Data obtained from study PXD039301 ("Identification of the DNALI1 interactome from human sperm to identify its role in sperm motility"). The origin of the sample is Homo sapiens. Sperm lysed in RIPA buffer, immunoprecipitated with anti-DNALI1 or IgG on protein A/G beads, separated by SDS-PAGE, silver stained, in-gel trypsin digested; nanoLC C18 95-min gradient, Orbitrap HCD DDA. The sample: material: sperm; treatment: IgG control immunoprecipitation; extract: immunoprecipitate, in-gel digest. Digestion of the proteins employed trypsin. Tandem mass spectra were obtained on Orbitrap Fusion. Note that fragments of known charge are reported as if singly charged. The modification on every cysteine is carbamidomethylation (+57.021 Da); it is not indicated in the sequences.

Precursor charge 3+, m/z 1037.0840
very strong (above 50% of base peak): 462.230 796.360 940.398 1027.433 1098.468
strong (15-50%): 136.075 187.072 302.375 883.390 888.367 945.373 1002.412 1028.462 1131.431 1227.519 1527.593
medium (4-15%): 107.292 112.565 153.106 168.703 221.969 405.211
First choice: SGGSHGGGSGFGGESGGSYGGGEEASGSGGGYGGGSGK [probable]
Elemental formula: C123H177N41O55
Calculated monoisotopic mass: 3108.2314 Da
Precursor mass error: -0.4 ppm
Share of listed intensity explained: 81%
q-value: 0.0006
Protein match: Keratin, type I cytoskeletal 9 (KRT9, P35527)
Organism: Homo sapiens
Cleavage: one end was not made by the enzyme
Order not shown by the fragments: S1-F11, S15-E23, G29-Y32, G34-K38
Explained peaks: y5 = 405.21; y6 = 462.23; y10 = 796.36; y11 = 883.39; y12 = 940.40; y13 = 1027.43; y14 = 1098.47; y15 = 1227.52; b11 = 888.37; b12 = 945.37; b13 = 1002.41; b14 = 1131.43; internal-GE = 187.07; Imm-Y = 136.08